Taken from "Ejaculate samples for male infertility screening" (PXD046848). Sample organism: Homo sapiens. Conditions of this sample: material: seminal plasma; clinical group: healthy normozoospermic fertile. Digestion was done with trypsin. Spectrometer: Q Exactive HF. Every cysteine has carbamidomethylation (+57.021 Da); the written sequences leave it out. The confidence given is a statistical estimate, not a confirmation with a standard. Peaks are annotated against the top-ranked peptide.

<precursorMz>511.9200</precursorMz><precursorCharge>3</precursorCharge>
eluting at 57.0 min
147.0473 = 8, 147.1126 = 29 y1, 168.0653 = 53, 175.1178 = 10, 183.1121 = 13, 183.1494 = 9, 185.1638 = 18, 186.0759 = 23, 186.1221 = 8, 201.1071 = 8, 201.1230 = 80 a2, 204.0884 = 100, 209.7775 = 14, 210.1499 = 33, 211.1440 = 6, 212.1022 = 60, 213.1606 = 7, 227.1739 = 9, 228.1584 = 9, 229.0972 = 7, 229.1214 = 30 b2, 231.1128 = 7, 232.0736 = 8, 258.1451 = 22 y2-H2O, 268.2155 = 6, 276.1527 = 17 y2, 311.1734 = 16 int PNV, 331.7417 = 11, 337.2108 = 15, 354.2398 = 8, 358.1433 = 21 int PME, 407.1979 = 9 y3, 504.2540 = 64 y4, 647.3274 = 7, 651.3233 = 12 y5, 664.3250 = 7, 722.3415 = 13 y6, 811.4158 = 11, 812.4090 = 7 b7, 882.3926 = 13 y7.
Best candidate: DLLPNVCAFPMEK
Probability: 99%
Theoretical neutral mass: 1532.7367 Da; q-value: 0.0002; Protein match: Kunitz-type protease inhibitor 3 (SPINT3, P49223); Residues: 30-42; Observed mass: 1532.738 Da